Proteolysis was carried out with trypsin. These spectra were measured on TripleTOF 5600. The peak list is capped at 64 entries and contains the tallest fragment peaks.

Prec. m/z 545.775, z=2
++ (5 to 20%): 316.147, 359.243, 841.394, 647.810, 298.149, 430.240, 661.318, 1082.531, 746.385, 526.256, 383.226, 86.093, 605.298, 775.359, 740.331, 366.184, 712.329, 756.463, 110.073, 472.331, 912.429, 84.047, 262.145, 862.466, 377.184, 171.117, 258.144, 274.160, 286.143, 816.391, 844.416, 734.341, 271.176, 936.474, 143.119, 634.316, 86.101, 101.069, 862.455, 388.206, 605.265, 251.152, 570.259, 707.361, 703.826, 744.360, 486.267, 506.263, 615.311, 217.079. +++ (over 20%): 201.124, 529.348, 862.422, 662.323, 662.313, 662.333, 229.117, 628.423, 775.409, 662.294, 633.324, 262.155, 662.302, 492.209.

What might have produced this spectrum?
DLSLGLDDSR
Assignment confidence: 99%

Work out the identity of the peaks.
a2 at 201.124, y8 at 862.422, y6 at 662.313, b2 at 229.117, y7 at 775.409, y2 at 262.155, y4 at 492.209, b3 at 316.147, y5 at 605.298, y3 at 377.184, int(GLD) at 286.143, y8-H2O at 844.416, y7²⁺ at 388.206, b5 at 486.267

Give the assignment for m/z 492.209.
m/z 492.209 is y4: the last 4 residues (DDSR), charge 1+.

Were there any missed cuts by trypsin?
No site was missed.

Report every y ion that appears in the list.
y2, y3, y4, y5, y6, y7 and y8.